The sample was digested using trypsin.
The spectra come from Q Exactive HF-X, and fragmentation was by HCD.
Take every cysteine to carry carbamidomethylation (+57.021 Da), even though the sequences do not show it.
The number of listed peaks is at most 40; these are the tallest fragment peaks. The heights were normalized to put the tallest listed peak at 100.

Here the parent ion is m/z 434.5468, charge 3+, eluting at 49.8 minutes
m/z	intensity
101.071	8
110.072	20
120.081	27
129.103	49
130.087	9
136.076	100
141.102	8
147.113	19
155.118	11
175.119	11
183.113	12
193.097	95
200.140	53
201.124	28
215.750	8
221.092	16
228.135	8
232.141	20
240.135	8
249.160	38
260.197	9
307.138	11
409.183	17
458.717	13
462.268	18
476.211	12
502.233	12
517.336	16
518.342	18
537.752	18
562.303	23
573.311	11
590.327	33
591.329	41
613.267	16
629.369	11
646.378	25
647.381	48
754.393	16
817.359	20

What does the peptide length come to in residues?
Length: 12 residues.

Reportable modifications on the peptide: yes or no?
No.

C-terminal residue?
R = arginine.

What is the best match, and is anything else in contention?
NIASVGFHEDGR
Assignment confidence: almost certain

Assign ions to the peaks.
H immonium (110.072), F immonium (120.081), y1 (175.119), a2 (200.140), b2 (228.135), y2 (232.141), y5²⁺ (307.138), y7²⁺ (409.183), y8²⁺ (458.717), y4 (476.211), y9²⁺ (502.233), y10²⁺ (537.752), y5 (613.267), y7 (817.359)

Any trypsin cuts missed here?
Zero missed sites.

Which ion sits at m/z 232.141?
At m/z 232.141: y2, corresponding to the last 2 residues (GR), charge 1+.